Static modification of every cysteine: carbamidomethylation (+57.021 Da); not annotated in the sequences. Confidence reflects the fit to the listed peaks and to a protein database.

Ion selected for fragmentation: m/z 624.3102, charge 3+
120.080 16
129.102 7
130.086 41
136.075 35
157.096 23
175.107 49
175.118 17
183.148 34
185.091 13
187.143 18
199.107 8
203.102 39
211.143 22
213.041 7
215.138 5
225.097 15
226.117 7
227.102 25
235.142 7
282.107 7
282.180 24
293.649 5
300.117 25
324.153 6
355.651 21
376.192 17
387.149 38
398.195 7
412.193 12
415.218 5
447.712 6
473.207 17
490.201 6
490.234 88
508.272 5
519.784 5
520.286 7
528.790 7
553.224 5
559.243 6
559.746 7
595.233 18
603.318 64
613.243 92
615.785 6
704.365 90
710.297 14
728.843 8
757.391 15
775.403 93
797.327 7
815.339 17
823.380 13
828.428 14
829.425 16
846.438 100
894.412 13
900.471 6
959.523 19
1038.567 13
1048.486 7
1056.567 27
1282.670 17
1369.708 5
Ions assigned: y1 175.12, y3 376.19, y4 490.23, y5 603.32, y6 704.37, y7 775.40, y8 846.44, y9 959.52, y10 1056.57, y10^2+ 528.79, y12 1282.67, y13 1369.71, b2 203.10, b8 815.34, y4-17 473.21, y5-17^2+ 293.65, y7-18 757.39, y8-18 828.43, y10-18 1038.57, y10-18^2+ 519.78, b2-18 185.09, b8-18 797.33, a2 175.11, internal PL-28 183.15, internal TL-28 187.14, internal TP 199.11, internal PL 211.14, internal TL 215.14, internal PE 227.10, internal PSD-18 282.11, internal PLA 282.18, internal PSD 300.12, internal PEP 324.15, internal PSDS 387.15, internal PEPLA 508.27, internal PSDSPE 613.24, y10-18^2+ 13C 520.29
Ranking: {"TTPSDSPEPLAATLNSNR": "near certain"}
Elemental formula: C77H127N23O31
Precursor error: +1.0 ppm
Explained intensity: 76%
Backbone bonds with an ion: 12 of 17
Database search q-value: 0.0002
Protein: Pentamidine resistance factor, mitochondrial (PNT1, P38969)
Residues: 57-74
Protein's organism: Saccharomyces cerevisiae

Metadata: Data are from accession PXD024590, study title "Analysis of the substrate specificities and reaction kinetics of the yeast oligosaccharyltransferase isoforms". The sample material stems from Saccharomyces cerevisiae. Recorded for this sample: strain: BY4742 derivative; material: purified oligosaccharyltransferase complex; genotype: OST3 complex only (ost6 deletion, OST3 overexpression, OST4-1D4 tag); extract: tryptic peptides, EndoH deglycosylated. The digest was prepared with trypsin. Spectra were acquired by HCD fragmentation; the instrument was Q Exactive.